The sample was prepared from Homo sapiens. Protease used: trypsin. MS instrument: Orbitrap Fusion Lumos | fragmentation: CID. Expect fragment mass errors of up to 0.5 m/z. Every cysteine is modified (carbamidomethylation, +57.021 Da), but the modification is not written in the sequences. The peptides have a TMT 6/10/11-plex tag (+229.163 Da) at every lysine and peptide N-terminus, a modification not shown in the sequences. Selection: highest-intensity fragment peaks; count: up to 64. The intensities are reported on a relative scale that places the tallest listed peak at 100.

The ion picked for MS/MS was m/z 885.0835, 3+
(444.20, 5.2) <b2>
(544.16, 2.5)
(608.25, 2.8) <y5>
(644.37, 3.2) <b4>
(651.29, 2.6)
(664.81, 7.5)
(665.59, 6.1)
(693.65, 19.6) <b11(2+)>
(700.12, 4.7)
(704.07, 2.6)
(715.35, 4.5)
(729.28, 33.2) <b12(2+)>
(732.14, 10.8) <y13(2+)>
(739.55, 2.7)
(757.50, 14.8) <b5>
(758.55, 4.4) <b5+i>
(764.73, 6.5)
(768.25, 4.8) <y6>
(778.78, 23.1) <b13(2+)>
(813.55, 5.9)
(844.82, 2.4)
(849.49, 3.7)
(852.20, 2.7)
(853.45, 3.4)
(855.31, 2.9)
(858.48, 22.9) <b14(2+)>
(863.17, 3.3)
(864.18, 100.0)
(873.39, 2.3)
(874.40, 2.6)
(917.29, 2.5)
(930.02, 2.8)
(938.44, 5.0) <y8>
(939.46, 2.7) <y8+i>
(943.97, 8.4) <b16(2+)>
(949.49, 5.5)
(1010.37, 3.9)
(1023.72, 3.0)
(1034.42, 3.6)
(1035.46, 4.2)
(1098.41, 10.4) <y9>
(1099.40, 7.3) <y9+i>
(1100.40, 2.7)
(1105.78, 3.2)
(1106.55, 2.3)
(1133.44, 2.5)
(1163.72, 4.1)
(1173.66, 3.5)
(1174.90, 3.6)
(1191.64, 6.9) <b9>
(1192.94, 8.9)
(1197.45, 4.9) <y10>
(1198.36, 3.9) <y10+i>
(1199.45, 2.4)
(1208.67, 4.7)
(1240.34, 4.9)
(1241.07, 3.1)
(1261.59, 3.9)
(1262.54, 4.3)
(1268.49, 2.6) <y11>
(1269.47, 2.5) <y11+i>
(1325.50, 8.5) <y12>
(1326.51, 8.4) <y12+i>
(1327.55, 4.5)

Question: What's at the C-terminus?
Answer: R, that is, arginine.

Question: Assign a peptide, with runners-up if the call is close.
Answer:
#1 VDVTLPSSYHGAVCGLCGNM[+15.9949]DR (0.99)